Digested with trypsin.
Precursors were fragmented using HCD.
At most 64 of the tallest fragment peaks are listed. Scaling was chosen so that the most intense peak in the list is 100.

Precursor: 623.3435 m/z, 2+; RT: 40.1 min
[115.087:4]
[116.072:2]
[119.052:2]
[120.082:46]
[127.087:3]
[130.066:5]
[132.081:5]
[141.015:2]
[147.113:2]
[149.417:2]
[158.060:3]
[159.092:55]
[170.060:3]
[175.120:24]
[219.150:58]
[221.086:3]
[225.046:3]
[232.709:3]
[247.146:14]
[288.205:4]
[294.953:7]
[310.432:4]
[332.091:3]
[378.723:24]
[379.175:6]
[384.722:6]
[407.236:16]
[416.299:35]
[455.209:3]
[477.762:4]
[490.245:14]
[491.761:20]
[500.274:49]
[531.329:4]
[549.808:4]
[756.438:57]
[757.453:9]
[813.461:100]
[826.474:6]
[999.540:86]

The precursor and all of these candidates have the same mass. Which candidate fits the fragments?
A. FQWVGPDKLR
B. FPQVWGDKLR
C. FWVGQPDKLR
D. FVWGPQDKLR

Select D (FVWGPQDKLR). Compare the matched b and y ions: 5 for A, 5 for B, 10 for C and 13 for D.

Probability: 0.99
Annotated peaks: F immonium = 120.082, W immonium = 159.092, y1 = 175.120, a2 = 219.150, b2 = 247.146, y2 = 288.205, y6 2+ = 378.723, y7 2+ = 407.236, y3 = 416.299, b4 = 490.245, y8-NH3 2+ = 491.761, y8 2+ = 500.274, y4 = 531.329, y9 2+ = 549.808, y6 = 756.438, y7 = 813.461, y8 = 999.540